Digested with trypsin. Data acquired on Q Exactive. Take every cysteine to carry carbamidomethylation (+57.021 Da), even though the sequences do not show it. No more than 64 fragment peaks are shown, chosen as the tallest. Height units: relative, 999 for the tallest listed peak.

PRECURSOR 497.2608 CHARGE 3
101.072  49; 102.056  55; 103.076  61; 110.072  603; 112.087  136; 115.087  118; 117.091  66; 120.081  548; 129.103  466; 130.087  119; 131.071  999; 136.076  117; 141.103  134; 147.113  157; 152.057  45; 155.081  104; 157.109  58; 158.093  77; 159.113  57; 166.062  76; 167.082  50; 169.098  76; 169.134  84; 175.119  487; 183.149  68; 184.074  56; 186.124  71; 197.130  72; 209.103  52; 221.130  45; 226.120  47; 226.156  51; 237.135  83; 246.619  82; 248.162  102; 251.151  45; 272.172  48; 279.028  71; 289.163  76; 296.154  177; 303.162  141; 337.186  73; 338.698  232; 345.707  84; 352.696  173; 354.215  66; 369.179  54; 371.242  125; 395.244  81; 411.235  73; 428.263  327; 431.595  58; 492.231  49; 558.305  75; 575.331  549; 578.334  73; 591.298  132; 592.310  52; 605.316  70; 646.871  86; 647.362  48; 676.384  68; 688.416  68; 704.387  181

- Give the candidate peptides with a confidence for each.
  {"VHRES[Phospho]LIFGPVR": 0.99}

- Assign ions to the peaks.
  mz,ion
175.12,y1
371.24,y3
186.12,y3^2
428.26,y4
575.33,y5
688.42,y6
237.14,b2
157.11,y1-H2O
158.09,y1-NH3
354.22,y3-NH3
411.24,y4-NH3
558.31,y5-NH3
578.33,y10-H3PO4^2
646.87,y11-H3PO4^2
591.30,b5-H3PO4
296.15,b5-H3PO4^2
704.39,b6-H3PO4
352.70,b6-H3PO4^2
155.08,internal GP
169.13,internal PV-CO
197.13,internal PV
102.06,immonium E
110.07,immonium H
112.09,immonium R-NH3
120.08,immonium F

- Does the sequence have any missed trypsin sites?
  1 missed, following R3.

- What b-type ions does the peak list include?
  b2.

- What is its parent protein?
  Cysteine synthase 2 (cys-12, Q7SHQ1), residues 65 to 76.